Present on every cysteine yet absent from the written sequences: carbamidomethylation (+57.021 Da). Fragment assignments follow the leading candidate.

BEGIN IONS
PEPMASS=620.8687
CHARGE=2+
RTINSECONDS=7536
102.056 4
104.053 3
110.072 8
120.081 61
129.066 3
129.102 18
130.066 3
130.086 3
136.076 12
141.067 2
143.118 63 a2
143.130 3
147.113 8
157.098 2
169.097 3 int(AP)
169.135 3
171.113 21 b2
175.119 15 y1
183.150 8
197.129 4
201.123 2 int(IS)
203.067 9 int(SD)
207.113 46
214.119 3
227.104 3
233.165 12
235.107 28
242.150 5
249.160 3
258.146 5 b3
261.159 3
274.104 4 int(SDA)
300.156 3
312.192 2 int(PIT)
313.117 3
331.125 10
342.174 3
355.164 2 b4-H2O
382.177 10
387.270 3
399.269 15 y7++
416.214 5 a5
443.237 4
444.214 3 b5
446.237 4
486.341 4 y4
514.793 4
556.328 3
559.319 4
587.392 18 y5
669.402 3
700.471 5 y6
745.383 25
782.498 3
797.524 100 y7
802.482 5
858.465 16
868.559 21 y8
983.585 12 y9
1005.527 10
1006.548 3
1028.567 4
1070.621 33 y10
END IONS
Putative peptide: GISDAPITLVVR (very high)
PTMs: none
Molecular formula: C55H97N15O17
Explained intensity: 48%
Backbone bonds with an ion: 8 of 11
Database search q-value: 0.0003
Neutral mass: 1239.723 Da

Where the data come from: Enzymatic digestion was performed using trypsin. The data come from Q Exactive.